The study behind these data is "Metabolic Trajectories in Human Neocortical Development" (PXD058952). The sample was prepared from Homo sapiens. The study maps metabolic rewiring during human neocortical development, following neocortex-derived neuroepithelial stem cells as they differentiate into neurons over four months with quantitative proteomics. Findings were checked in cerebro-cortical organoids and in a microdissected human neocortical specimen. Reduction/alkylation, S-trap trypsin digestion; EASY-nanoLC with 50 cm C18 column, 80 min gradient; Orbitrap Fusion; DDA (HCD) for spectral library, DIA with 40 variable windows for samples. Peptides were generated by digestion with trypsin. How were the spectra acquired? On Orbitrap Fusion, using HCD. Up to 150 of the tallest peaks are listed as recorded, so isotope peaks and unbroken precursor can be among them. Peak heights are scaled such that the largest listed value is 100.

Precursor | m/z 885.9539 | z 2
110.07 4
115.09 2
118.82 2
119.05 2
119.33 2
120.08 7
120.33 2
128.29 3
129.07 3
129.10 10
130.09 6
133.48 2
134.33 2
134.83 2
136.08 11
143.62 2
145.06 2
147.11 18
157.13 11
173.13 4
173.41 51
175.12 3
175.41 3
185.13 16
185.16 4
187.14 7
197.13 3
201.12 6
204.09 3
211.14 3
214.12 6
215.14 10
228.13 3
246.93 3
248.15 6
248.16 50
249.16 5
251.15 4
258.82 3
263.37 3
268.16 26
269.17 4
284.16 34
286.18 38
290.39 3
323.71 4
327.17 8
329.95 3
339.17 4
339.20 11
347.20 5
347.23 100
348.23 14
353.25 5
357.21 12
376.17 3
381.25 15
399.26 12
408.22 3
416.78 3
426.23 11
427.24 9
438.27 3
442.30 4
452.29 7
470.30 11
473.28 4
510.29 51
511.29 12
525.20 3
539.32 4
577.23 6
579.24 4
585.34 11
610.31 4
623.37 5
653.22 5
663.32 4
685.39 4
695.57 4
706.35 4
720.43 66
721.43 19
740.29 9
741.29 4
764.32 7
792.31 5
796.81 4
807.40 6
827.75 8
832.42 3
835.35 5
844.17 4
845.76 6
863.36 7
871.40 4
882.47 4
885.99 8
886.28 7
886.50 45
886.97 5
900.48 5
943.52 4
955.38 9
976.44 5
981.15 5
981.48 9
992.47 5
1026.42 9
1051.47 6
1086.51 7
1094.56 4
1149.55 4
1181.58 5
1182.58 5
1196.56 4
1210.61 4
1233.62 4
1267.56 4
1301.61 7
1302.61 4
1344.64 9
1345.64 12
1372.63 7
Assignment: AITIASQTNC(triox)PLYVTK
Estimated probability: 0.90
Next best: none
Modifications: trioxidation on C10
Intensity explained: 53%
Cleavages seen: 12 of 15
Observed mass: 1769.893 Da
Peak assignments:
| m/z | ion |
|---|---|
| 347.23 | y3 |
| 720.43 | y6 |
| 510.29 | y4 |
| 248.16 | y2 |
| 286.18 | b3 |
| 268.16 | b3-H2O |
| 721.43 | y6 iso1 |
| 147.11 | y1 |
| 185.13 | b2 |
| 381.25 | b4-H2O |
| 348.23 | y3 iso1 |
| 399.26 | b4 |
| 511.29 | y4 iso1 |
| 157.13 | a2 |
| 136.08 | Y immonium |
| 470.30 | b5 |
| 129.10 | y1-H2O |
| 215.14 | internal-IT |
| 1086.51 | y9 |
| 1301.61 | y11 |
| 1372.63 | y12 |
| 187.14 | internal-IT-CO |
| 452.29 | b5-H2O |
| 1051.47 | b10 |
| 201.12 | internal-VT |
| 130.09 | y1-NH3 |
| 623.37 | y5 |
| 249.16 | y2 iso1 |
| 900.48 | b9 |
| 882.47 | b9-H2O |
| 473.28 | internal-PLYV |
| 539.32 | b6-H2O |
| 1302.61 | y11 iso1 |
| 173.13 | internal-VT-CO |
| 1196.56 | y10-H2O |
| 442.30 | a5 |
| 685.39 | b7 |
| 269.17 | b3-H2O iso1 |
| 525.20 | internal-C(triox)PLY |
| 197.13 | internal-IT-H2O |
| 211.14 | internal-PL |